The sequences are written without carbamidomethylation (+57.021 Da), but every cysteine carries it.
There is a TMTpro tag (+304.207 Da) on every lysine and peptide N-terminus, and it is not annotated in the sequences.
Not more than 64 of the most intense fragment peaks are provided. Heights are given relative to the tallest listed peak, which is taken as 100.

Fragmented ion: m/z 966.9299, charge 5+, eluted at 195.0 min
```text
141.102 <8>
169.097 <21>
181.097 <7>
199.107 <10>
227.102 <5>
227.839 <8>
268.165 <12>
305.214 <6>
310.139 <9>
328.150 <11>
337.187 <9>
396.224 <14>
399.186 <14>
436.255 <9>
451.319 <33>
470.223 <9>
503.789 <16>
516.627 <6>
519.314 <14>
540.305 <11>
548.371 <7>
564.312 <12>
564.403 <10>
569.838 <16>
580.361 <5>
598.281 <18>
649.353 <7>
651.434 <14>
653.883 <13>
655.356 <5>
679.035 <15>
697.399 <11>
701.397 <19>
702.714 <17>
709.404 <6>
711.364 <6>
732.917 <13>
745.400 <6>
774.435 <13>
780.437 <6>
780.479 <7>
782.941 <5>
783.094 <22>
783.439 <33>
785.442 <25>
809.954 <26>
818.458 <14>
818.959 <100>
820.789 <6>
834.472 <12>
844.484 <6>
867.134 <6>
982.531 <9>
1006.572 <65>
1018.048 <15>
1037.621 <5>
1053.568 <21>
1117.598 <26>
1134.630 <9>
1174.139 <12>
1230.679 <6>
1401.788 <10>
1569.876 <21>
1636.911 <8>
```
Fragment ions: [(818.959, "b11²⁺"), (1006.572, "y6"), (783.439, "b10²⁺"), (451.319, "y1"), (809.954, "b11-H2O²⁺"), (1117.598, "b17²⁺"), (785.442, "y12²⁺"), (1053.568, "b16²⁺"), (169.097, "internal PA"), (1569.876, "y12"), (701.397, "y10²⁺"), (598.281, "internal PTEAAQ"), (503.789, "y6²⁺"), (569.838, "b5²⁺"), (1018.048, "b15²⁺"), (519.314, "b4²⁺"), (396.224, "internal PAVQ"), (399.186, "internal APTE"), (651.434, "y3"), (732.917, "b9²⁺"), (653.883, "b7²⁺"), (774.435, "b10-H2O²⁺"), (268.165, "internal VPA"), (564.312, "internal PAPAVQ"), (1174.139, "b18²⁺"), (697.399, "b8²⁺"), (328.150, "internal PTE"), (1401.788, "y10"), (564.403, "y2"), (199.107, "internal TP"), (1134.630, "y7"), (436.255, "internal PAPAV"), (310.139, "internal PTE-H2O"), (470.223, "internal PTEAA"), (337.187, "internal PAPA"), (982.531, "b14²⁺"), (141.102, "internal PA-CO"), (1636.911, "b11"), (181.097, "internal TP-H2O"), (780.479, "y4"), (1230.679, "b19²⁺"), (305.214, "whole tag"), (227.102, "internal PE"), (1037.621, "b4")]
Leading candidate: QKGDTPASATAPTEAAQIISAAGDTLSVPAPAVQPEESLK (99%)
Elemental formula: C192[13C]21H352N48[15N]6O71
Precursor mass error: +0.2 ppm
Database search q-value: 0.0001

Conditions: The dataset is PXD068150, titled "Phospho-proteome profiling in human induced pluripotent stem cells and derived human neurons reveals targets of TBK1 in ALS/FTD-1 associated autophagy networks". The origin of the sample is Homo sapiens. Conditions of this sample: method: TMTpro 18-plex, Orbitrap HCD MS2. The protease here was trypsin. For these spectra the fragmentation method was HCD.